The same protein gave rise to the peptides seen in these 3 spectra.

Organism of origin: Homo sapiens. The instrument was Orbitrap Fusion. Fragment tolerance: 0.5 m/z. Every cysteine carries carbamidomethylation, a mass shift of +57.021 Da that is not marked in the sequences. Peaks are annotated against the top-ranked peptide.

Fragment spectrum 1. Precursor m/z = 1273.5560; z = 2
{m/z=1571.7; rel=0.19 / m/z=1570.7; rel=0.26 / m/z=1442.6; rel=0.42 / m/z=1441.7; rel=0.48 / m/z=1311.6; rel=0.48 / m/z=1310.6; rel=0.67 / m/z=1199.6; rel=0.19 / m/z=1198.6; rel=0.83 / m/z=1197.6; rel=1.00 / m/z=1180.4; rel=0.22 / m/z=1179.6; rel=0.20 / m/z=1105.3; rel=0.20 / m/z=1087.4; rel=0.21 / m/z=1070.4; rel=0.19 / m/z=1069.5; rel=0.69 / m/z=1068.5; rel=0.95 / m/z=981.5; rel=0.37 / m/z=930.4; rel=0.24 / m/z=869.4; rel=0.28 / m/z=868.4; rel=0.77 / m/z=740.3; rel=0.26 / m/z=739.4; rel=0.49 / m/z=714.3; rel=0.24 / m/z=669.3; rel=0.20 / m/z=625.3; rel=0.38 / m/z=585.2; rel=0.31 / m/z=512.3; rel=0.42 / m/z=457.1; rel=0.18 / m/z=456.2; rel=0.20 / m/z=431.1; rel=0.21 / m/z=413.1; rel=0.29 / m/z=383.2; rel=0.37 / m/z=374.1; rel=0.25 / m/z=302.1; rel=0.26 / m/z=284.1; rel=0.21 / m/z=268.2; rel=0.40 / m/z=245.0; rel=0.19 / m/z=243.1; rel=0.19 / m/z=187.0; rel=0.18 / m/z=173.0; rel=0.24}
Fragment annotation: 268.2 = y2 +LK(+8.01), 383.2 = y3 +D, 512.3 = y4 +E, 625.3 = y5 +L, 739.4 = y6 +N, 868.4 = y7 +E, 981.5 = y8 +I, 1068.5 = y9 +S, 1197.6 = y10 +E, 1310.6 = y11 +I, 1441.7 = y12 +M, 1570.7 = y13 +E, 173.0 = b2 +AT, 302.1 = b3 +E, 1105.3 = b10, 1179.6 = y10-H2O, 284.1 = b3-H2O, 456.2 = b5-H2O, 585.2 = b6-H2O, 714.3 = b7-H2O, 1087.4 = b10-H2O, 740.3 = y6 isotope, 869.4 = y7 isotope, 1069.5 = y9 isotope, 1198.6 = y10 isotope, 1311.6 = y11 isotope, 1442.6 = y12 isotope, 1571.7 = y13 isotope
Leading candidate: ATEDGEEDEEMIESIENLEDLK(+8.01)
Posterior probability: 99%
Other possibilities: none close

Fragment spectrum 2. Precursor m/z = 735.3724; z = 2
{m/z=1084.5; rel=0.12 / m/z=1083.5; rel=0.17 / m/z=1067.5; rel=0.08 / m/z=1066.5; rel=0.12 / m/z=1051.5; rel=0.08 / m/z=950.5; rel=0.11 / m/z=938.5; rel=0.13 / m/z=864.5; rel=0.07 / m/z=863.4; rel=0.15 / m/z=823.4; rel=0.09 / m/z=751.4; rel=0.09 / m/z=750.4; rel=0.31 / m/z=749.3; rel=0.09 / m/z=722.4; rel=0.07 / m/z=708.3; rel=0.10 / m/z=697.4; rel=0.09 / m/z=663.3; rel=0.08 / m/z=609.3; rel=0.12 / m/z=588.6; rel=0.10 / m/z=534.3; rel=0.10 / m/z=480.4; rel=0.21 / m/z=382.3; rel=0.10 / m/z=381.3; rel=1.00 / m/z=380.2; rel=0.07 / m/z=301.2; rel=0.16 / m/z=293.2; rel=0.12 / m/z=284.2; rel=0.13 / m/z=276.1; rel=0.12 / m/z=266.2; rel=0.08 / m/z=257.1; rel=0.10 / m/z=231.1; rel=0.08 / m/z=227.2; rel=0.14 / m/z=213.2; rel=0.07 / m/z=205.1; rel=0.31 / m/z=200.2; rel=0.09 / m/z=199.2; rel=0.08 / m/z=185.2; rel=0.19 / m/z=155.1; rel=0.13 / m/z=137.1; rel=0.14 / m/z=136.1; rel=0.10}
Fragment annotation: 155.1 = y1 +K(+8.01), 284.2 = y2 +E, 381.3 = y3 +P, 480.4 = y4 +V, 609.3 = y5 +E, 722.4 = y6 +I, 823.4 = y7 +T, 938.5 = y8 +D, 1066.5 = y9 +Q, 205.1 = b2 +FG, 276.1 = b3 +A, 137.1 = y1-H2O, 266.2 = y2-H2O, 382.3 = y3 isotope, 1067.5 = y9 isotope
Leading candidate: FGAQQDTIEVPEK(+8.01)
Posterior probability: 99%
Other possibilities: none close

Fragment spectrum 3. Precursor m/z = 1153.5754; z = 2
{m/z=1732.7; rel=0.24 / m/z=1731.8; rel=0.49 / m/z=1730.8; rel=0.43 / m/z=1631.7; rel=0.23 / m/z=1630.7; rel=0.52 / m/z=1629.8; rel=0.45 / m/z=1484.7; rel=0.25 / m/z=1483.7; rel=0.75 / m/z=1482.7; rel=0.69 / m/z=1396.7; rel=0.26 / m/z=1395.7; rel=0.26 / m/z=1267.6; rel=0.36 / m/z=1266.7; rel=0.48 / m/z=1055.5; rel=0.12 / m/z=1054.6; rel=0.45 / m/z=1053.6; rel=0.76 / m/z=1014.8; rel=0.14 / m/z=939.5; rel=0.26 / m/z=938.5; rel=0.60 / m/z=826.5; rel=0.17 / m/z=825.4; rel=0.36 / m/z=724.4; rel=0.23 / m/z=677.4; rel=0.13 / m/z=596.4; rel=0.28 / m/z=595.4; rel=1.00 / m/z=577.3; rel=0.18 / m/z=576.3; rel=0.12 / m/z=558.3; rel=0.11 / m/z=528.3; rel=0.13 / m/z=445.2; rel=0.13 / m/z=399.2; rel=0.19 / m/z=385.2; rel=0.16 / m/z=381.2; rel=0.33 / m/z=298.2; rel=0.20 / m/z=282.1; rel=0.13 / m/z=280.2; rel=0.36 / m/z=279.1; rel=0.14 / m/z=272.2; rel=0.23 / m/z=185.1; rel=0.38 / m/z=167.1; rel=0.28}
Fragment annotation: 185.1 = y1 +R(+10.01), 272.2 = y2 +S, 385.2 = y3 +I, 595.4 = y5 +PI, 724.4 = y6 +E, 825.4 = y7 +T, 938.5 = y8 +L, 1053.6 = y9 +D, 1266.7 = y11 +NV, 1395.7 = y12 +E, 1482.7 = y13 +S, 1629.8 = y14 +F, 1730.8 = y15 +T, 1014.8 = y18++ +PSL, 279.1 = b2 +YD, 576.3 = b5 +PSL, 677.4 = b6 +T, 167.1 = y1-H2O, 445.2 = b4-H2O, 558.3 = b5-H2O, 596.4 = y5 isotope, 826.5 = y7 isotope, 939.5 = y8 isotope, 1054.6 = y9 isotope, 1267.6 = y11 isotope, 1396.7 = y12 isotope, 1483.7 = y13 isotope, 1630.7 = y14 isotope, 1731.8 = y15 isotope
Leading candidate: YDPSLTFSENVDLTEPIISR(+10.01)
Posterior probability: 99%
Other possibilities: none close

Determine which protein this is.
DNA replication licensing factor MCM2 (MCM2, P49736).

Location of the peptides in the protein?
ATEDGEEDEEMIESIENLEDLK (157-178), YDPSLTFSENVDLTEPIISR (637-656), FGAQQDTIEVPEK (851-863).

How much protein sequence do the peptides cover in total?
Coverage: 55 of 904 residues, 6%.